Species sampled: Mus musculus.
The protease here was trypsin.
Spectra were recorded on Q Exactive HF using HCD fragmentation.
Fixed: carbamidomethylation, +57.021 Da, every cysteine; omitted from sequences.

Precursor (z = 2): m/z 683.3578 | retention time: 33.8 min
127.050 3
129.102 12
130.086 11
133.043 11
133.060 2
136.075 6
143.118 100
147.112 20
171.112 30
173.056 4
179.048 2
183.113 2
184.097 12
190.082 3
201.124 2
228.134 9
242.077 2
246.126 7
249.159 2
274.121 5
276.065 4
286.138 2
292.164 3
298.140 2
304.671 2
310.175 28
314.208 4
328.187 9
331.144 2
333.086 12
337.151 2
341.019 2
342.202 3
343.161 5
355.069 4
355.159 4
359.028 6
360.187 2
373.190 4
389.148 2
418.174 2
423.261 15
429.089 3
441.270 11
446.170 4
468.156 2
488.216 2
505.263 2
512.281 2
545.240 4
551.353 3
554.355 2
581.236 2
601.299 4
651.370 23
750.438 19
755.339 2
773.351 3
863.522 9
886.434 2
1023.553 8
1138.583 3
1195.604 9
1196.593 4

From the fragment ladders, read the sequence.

With a charge of 2+, the precursor at m/z 683.3578 amounts to 1364.701 Da as a neutral molecule.

In the y series, reading runs from the C-terminus and begins at water plus a proton (19.018):
y1 147.112: +128.094 = K
y2 310.175: +163.063 = Y
y3 423.261: +113.086 = L/I
y ion 651.370: +228.109 = a gap, perhaps D + L/I, or E + V, or M + P
y ion 750.438: +99.068 = V
y ion 863.522: +113.084 = L/I
y ion 1023.553: +160.031 = C(+57.02)
y ion 1138.583: +115.030 = D
y ion 1195.604: +57.021 = G
Subtracting the last y ion from MH+: 170.10 = a gap, perhaps A + V, or G + L/I

b ladder, read from the N-terminal end, beginning with a proton (1.007):
b2 171.112: +170.105 = a gap, perhaps A + V, or G + L/I
b3 228.134: +57.022 = G
b4 343.161: +115.027 = D

Combined: [170.105]GDCLV[228.109]LYK. These steps give only the mass of each gap. L stands for leucine or isoleucine, which have the same mass.

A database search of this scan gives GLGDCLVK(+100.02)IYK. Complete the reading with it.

170.105 Da is GL, whose residues add up to 170.106.
228.109 Da is K(+100.02), whose residues add up to 228.111.
Total: 1364.701 Da calculated, 1364.701 Da from the precursor.

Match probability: 99%
Assignments:
129.102: y1-18
130.086: y1-17
133.043: immonium C(cam)
136.075: immonium Y
143.118: a2
147.112: y1
171.112: b2
173.056: int GD
228.134: b3
246.126: int CL-28
274.121: int CL
276.065: int DC
286.138: int LGD
292.164: y2-18
310.175: y2
314.208: int K(+100.02)I-28
328.187: int VK(+100.02)
333.086: int GDC
342.202: int K(+100.02)I
343.161: b4
373.190: int CLV
389.148: int DCL
423.261: y3
441.270: int LVK(+100.02)
446.170: int LGDC
488.216: int DCLV
505.263: int K(+100.02)IY
512.281: y7^2+
554.355: int LVK(+100.02)I
601.299: b10-18^2+
651.370: y4
750.438: y5
863.522: y6
1023.553: y7
1138.583: y8
1195.604: y9